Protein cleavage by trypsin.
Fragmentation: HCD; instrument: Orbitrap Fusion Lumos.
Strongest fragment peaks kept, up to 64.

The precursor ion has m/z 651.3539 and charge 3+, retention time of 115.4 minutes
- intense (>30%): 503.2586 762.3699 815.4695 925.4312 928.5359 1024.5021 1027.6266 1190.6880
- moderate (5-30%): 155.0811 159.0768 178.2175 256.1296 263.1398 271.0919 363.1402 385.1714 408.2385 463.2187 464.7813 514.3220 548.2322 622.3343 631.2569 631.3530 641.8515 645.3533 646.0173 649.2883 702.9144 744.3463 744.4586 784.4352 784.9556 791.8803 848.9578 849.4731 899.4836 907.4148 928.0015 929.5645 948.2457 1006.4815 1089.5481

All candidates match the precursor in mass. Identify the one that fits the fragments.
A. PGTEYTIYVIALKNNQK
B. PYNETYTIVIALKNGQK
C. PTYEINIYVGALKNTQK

Candidate A.

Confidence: 99%
Fragment annotation: y7 (815.4695), b8 (925.4312), y10 (1190.6880), b7 (762.3699), y9 (1027.6266), y4 (503.2586), b9 (1024.5021), y5 (631.3530), y16^2 (928.0015), precursor-18^3 (645.3533), b2 (155.0811), b4 (385.1714), y13^2 (784.4352), y12^2 (702.9144), b8-18 (907.4148), y14^2 (848.9578), b9-18 (1006.4815), y9^2 (514.3220), b5 (548.2322), y7^2 (408.2385), b7-18 (744.3463), y8^2 (464.7813), b3 (256.1296), int(YV) (263.1398), y15^2 (899.4836), b6 (649.2883), int(GT) (159.0768)